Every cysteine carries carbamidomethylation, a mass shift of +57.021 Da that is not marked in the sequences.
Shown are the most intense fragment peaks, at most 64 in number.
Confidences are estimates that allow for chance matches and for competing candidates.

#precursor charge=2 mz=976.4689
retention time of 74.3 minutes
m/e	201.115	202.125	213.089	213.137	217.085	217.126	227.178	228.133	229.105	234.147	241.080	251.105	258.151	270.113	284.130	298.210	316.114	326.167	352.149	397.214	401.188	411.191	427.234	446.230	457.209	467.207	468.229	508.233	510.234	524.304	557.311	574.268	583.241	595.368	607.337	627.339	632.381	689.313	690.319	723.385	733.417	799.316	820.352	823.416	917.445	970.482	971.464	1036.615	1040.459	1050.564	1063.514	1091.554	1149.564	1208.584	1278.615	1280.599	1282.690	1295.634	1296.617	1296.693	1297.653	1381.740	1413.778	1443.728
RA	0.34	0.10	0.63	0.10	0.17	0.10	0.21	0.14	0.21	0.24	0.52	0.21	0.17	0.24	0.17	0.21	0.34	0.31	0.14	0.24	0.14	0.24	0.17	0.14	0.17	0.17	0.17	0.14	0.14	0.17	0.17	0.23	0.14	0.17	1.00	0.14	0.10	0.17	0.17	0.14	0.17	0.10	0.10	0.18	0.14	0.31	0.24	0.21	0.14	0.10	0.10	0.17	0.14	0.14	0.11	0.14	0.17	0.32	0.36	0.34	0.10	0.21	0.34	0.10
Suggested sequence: EEGLPMPDLFTDPLYSK, 0.90
Mass error: -2.7 ppm
Matched intensity: 32%
Stretches of unproven order: E1-G3, L4-M6, P7-L9, T11-D12, P13-L14, S16-K17
Matched peaks: y2+ (234.15), b2-H2O+ (241.08), b3+ (316.11), int(PDL) (326.17), y3+ (397.21), b4-H2O+ (411.19), int(MPDL) (457.21), b5-H2O+ (508.23), y5+ (607.34), int(PDLFTD) (689.31), y7+ (823.42), y8+ (970.48), y11-NH3+ (1278.62), y11+ (1295.63)

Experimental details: The sample material stems from Oncorhynchus mykiss. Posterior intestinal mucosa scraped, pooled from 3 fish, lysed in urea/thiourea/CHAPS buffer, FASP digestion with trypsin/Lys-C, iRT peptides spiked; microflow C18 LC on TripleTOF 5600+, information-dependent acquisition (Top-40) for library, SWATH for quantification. Sample details: material: posterior intestinal mucosa; treatment: Yersinia ruckeri biotype 2 (A7959-11) bath exposure; time: 3 days post exposure; extract: FASP tryptic digest. Protease used: trypsin. The instrument was TripleTOF 5600.